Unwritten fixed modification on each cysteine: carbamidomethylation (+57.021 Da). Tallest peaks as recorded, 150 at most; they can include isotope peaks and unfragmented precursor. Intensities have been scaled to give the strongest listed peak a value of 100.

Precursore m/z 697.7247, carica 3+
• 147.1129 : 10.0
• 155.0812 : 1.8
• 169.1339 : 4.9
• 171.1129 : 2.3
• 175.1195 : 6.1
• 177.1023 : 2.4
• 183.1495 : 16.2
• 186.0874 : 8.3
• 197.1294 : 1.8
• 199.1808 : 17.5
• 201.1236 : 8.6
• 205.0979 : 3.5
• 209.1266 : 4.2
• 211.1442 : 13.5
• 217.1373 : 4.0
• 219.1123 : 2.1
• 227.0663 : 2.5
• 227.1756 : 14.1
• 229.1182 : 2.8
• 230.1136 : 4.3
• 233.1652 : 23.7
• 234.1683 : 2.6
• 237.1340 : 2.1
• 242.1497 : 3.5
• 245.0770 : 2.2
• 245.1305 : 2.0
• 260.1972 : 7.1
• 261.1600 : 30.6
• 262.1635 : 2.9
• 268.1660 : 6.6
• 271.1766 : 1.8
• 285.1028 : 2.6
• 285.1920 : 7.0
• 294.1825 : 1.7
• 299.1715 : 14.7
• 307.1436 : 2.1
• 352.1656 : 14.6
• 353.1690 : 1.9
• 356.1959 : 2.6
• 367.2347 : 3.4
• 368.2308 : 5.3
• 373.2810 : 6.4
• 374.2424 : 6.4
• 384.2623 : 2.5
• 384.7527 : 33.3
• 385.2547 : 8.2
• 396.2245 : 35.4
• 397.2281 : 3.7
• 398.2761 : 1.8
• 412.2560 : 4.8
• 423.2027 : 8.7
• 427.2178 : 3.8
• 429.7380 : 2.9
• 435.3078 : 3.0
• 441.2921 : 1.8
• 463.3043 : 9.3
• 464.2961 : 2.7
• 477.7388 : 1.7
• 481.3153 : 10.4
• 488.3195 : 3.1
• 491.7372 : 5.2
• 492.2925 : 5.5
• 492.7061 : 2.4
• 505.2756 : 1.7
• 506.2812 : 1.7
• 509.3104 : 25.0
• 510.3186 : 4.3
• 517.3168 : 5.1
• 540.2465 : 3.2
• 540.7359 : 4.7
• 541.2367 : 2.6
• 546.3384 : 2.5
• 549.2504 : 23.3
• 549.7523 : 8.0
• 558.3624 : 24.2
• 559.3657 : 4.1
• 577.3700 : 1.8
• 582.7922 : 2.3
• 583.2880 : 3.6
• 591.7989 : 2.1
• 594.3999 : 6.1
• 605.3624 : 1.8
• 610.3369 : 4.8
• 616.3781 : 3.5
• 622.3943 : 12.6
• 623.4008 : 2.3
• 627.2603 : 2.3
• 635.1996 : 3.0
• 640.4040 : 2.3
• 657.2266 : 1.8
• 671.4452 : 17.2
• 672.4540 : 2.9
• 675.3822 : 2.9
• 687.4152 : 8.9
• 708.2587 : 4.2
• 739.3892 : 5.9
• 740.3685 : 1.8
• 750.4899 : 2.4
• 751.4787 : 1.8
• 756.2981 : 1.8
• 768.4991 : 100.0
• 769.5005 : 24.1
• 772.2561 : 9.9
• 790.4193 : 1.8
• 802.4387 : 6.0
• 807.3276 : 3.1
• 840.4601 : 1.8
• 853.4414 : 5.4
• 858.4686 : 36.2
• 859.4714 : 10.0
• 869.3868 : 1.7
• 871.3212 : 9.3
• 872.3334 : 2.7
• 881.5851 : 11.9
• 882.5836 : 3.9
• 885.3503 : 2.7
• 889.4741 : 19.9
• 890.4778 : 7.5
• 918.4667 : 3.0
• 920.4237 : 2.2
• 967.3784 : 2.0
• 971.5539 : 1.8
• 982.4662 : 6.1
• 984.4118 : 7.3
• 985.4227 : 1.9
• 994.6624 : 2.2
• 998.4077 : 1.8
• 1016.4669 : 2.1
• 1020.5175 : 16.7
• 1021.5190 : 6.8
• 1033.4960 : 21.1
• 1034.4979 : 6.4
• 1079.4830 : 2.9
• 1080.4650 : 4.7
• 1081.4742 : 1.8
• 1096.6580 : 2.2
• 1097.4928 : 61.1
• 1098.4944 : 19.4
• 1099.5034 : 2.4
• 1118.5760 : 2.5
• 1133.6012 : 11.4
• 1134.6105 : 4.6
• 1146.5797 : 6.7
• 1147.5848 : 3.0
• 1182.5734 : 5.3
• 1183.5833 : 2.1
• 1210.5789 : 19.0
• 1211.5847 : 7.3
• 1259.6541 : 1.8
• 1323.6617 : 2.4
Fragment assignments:
- 147.1129: y1 +K
- 260.1972: y2 +L
- 373.2810: y3 +I
- 558.3624: y5 +GQ
- 671.4452: y6 +L
- 768.4991: y7 +P
- 384.7527: y7++
- 881.5851: y8 +L
- 441.2921: y8++
- 994.6624: y9 +I
- 227.1756: b2 +IL
- 463.3043: b4 +VH
- 610.3369: b5 +M(ox)
- 427.2178: b7++ +EN
- 982.4662: b8 +E
- 491.7372: b8++
- 1097.4928: b9 +D
- 549.2504: b9++
- 1210.5789: b10 +I
- 1323.6617: b11 +L
- 751.4787: y7-NH3
- 546.3384: b5-CH4SO
- 675.3822: b6-CH4SO
- 918.4667: b8-CH4SO
- 1033.4960: b9-CH4SO
- 1079.4830: b9-H2O
- 1080.4650: b9-NH3
- 540.2465: b9-H2O++
- 540.7359: b9-NH3++
- 1146.5797: b10-CH4SO
- 199.1808: a2
- 435.3078: a4
- 171.1129: int LG
- 183.1495: int LP-CO
- 186.0874: int GQ
- 201.1236: int DI-CO
- 211.1442: int LP
- 227.0663: int ED-H2O
- 229.1182: int DI
- 237.1340: int VH
- 242.1497: int QI
- 245.0770: int ED
- 268.1660: int PLG
- 285.1028: int HM(ox)
- 299.1715: int LGQ
- 396.2245: int PLGQ
- 412.2560: int LGQI
- 509.3104: int PLGQI
- 622.3943: int PLGQIL
- 385.2547: y7++ isotope
- 397.2281: int PLGQ isotope
- 510.3186: int PLGQI isotope
- 541.2367: b9-NH3++ isotope
- 549.7523: b9++ isotope
- 559.3657: y5 isotope
- 623.4008: int PLGQIL isotope
- 672.4540: y6 isotope
- 769.5005: y7 isotope
- 882.5836: y8 isotope
- 1034.4979: b9-CH4SO isotope
- 1081.4742: b9-NH3 isotope
- 1098.4944: b9 isotope
- 1099.5034: b9 2nd isotope
- 1147.5848: b10-CH4SO isotope
- 1211.5847: b10 isotope
Assignment: ILVHM(ox)ENEDILPLGQILK (very high, 99%)
Mass error: +3.7 ppm
Explained intensity: 62%
Cleavages seen: 13 of 17
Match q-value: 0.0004
Protein: Vitellogenin-2 (vit-2, P05690)
Protein positions: 407-424
Protein's organism: Caenorhabditis elegans
Measured neutral mass: 2090.152 Da
Specificity: one end was not made by the enzyme

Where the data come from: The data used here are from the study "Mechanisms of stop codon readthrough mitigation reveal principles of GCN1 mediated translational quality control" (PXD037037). The study covers Caenorhabditis elegans and Homo sapiens. Digested with trypsin. MS/MS on Q Exactive HF, fragmentation by HCD.